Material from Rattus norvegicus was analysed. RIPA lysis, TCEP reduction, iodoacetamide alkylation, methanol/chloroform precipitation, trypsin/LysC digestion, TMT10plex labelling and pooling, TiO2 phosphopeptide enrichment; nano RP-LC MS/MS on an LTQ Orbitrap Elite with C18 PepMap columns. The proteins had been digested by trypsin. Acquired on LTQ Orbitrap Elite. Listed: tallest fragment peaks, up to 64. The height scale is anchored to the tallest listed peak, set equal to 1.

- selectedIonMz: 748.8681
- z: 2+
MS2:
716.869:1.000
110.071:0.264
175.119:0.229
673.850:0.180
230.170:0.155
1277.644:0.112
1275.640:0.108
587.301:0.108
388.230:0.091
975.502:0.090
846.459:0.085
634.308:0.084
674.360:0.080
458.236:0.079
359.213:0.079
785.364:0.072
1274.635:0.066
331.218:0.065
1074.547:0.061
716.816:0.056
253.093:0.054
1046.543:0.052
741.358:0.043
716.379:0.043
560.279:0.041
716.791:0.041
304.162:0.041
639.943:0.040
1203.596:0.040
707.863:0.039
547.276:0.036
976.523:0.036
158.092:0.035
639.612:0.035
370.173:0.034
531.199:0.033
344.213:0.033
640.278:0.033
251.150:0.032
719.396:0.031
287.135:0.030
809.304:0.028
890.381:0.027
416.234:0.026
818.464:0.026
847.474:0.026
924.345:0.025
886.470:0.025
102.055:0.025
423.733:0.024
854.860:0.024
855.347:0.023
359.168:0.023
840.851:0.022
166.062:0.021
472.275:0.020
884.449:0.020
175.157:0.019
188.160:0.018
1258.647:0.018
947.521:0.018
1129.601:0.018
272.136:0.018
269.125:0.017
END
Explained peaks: 175.119 -> y(1), 304.162 -> y(2), 359.213 -> b(1), 416.234 -> b(2), 547.276 -> b(3), 634.308 -> b(4), 846.459 -> b(6), 975.502 -> b(7), 1046.543 -> b(8), 158.092 -> y(1)-NH3, 287.135 -> y(2)-NH3, 458.236 -> y(4)-CH4SO, 331.218 -> a(1), 818.464 -> a(6), 716.869 -> p-CH4SO^2+, 102.055 -> E immonium, 230.170 -> whole tag
Best hit: [TMT6plex]-EGMSIVEAM[Oxidation]ER - high
Precursor mass error: +0.2 ppm | Matched intensity: 49% | Cleavages seen: 9 of 10 | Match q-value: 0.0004 | Measured neutral mass: 1495.722 Da